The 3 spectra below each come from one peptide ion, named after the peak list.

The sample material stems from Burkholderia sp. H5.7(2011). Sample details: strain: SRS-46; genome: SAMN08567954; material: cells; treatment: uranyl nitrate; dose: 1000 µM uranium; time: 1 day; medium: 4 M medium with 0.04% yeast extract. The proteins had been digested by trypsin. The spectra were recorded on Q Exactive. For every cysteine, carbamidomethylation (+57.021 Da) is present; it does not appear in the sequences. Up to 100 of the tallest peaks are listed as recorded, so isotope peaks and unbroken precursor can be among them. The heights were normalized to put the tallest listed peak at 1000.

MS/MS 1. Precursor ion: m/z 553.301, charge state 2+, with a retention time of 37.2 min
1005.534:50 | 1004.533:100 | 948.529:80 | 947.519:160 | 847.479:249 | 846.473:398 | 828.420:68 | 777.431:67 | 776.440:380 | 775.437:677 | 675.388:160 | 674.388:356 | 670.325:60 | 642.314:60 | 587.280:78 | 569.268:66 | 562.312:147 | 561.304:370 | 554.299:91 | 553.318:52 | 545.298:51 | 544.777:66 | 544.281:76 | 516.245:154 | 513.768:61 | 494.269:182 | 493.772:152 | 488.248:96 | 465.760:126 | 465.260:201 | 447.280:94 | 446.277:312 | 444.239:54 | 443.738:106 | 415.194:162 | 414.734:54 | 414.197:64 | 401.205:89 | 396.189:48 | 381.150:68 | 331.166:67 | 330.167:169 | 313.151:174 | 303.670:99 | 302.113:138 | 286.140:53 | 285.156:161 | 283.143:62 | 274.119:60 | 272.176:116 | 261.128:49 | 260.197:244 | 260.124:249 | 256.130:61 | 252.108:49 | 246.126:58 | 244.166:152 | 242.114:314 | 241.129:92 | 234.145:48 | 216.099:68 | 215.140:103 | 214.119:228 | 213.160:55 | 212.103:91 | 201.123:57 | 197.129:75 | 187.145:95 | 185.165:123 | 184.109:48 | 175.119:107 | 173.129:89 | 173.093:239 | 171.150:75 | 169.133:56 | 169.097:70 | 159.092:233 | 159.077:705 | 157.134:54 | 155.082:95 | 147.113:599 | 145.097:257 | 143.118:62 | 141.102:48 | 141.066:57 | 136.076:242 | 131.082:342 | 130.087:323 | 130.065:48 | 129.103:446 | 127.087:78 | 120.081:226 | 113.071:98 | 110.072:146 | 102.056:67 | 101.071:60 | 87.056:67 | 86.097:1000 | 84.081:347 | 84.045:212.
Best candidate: TGTATIDWIK (high)
Peak identities:
imm(K-NH3)	84.081
imm(L/I)	86.097
y_1-H2O	129.103
y_1-NH3	130.087
a_2	131.082
b_2-H2O	141.066
TA-CO internal	145.097
y_1	147.113
TA-H2O internal	155.082
b_2	159.077
imm(W)	159.092
TA internal	173.093
TI-CO internal	187.145
TI-H2O internal	197.129
TI internal	215.140
b_3-H2O	242.114
b_3	260.124
y_2	260.197
b_3 isotope	261.128
DW-CO internal	274.119
DW internal	302.113
b_4-H2O	313.151
TID internal	330.167
ATID internal	401.205
b_5-H2O	414.197
y_7-H2O 2+	414.734
y_3	446.277
y_3 isotope	447.280
y_8-H2O 2+	465.260
y_8-H2O 2+ isotope	465.760
y_9-H2O 2+	493.772
y_9-H2O 2+ isotope	494.269
TIDW internal	516.245
y_4-NH3	544.281
b_6	545.298
y_4	561.304
y_4 isotope	562.312
b_7-H2O	642.314
y_5	674.388
y_5 isotope	675.388
y_6	775.437
y_6 isotope	776.440
y_7	846.473
y_7 isotope	847.479
y_8	947.519
y_8 isotope	948.529
y_9	1004.533
y_9 isotope	1005.534

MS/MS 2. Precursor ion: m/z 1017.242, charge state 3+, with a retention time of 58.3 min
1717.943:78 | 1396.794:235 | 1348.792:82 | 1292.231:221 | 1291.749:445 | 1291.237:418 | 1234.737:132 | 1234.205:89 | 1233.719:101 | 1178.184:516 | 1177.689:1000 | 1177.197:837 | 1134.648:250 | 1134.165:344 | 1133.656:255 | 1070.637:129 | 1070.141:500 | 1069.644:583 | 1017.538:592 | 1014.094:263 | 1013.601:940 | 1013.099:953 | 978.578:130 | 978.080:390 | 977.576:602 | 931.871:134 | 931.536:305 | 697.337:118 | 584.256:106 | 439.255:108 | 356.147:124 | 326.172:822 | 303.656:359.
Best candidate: [Acetyl]-SEPIDLSQIAPTLKAEILAEALPYIRR (fairly high)
Peak identities:
PID internal	326.172
b_3	356.147
PIDL internal	439.255
b_5	584.256
b_6	697.337
y_17 2+	977.576
y_17 2+ isotope	978.080
y_17 2+ 2nd isotope	978.578
y_18 2+	1013.099
y_18 2+ isotope	1013.601
y_18 2+ 2nd isotope	1014.094
y_19 2+	1069.644
y_19 2+ isotope	1070.141
y_19 2+ 2nd isotope	1070.637
y_20 2+	1133.656
y_20 2+ isotope	1134.165
y_21 2+	1177.197
y_21 2+ isotope	1177.689
y_21 2+ 2nd isotope	1178.184
y_22 2+	1233.719
y_23 2+	1291.237
y_23 2+ isotope	1291.749

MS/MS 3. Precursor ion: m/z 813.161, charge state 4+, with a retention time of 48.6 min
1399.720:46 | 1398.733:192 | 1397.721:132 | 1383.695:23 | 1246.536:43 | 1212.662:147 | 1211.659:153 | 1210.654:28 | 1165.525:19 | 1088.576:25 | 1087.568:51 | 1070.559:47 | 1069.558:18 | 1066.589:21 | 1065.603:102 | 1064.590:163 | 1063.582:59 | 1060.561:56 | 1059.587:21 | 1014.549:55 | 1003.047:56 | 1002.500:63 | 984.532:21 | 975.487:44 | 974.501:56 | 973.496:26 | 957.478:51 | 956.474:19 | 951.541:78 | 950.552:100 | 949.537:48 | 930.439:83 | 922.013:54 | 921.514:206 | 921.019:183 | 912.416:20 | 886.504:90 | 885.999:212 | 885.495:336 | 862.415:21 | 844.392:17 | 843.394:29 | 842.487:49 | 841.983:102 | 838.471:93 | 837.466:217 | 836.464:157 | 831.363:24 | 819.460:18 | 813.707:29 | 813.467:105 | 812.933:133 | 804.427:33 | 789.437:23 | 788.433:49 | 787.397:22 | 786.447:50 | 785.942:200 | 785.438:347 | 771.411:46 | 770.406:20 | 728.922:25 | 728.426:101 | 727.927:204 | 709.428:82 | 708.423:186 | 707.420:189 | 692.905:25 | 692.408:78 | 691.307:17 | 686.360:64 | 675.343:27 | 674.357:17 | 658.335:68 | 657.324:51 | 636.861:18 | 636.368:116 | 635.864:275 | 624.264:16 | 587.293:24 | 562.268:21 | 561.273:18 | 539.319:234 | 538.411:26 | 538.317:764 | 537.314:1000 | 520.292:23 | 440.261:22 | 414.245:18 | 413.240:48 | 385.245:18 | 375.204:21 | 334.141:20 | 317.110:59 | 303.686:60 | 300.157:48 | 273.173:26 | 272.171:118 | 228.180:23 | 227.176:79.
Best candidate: EDPRDAFVSNDYASLDALPAGAVVGTSSLRR (fairly high)
Peak identities:
LDA internal	300.157
SND internal	317.110
b_6-NH3 2+	334.141
PRDAF internal	587.293
y_13 2+	635.864
y_13 2+ isotope	636.368
PRDAFV internal	686.360
y_14 2+	692.408
y_14 2+ isotope	692.905
y_15 2+	727.927
y_15 2+ isotope	728.426
y_15 2+ 2nd isotope	728.922
y_16 2+	785.438
y_16 2+ isotope	785.942
y_16 2+ 2nd isotope	786.447
b_7	831.363
y_17 2+	841.983
y_17 2+ isotope	842.487
y_18 2+	885.495
y_18 2+ isotope	885.999
y_18 2+ 2nd isotope	886.504
b_8-H2O	912.416
y_19 2+	921.019
y_19 2+ isotope	921.514
y_19 2+ 2nd isotope	922.013
b_8	930.439
b_11	1246.536
Likely co-fragmented peptide: LLGEFNLEGIPPAPR (2+, m/z 811.95): b_2 227.176, y_2 272.171, b_4 413.240, y_4 440.261, y_5 537.314, y_7 707.420, y_8 836.464, b_9 973.496, y_11 1210.654